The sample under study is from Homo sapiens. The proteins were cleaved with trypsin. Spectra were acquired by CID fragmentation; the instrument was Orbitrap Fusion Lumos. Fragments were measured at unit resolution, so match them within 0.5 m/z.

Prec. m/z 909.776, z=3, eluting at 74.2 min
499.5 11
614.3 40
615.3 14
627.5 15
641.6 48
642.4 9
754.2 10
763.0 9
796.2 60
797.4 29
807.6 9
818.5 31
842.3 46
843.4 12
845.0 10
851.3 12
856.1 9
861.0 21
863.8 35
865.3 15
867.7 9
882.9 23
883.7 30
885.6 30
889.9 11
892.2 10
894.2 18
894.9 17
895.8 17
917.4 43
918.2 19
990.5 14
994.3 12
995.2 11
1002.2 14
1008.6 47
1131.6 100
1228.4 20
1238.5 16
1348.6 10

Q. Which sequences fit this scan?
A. (tmt)-GVLDLDRPGEPAGEES(ph)PGPLQER
Reliability: very strong

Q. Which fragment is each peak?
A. b4 at 614.3 | b4 M+1 at 615.3 | b10(2+) at 641.6 | b13(2+) at 754.2 | y7 at 796.2 | y7 M+1 at 797.4 | b14(2+) at 818.5 | b6 at 842.3 | b6 M+1 at 843.4 | y16(2+) or y8-H3PO4 at 865.3 | b15(2+) at 882.9 | b16-H3PO4(2+) at 917.4 | y9-H3PO4 or b18-H3PO4(2+) at 994.3 | y19-H3PO4(2+) at 1008.6 | y13-H3PO4 at 1348.6

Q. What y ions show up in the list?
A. y7.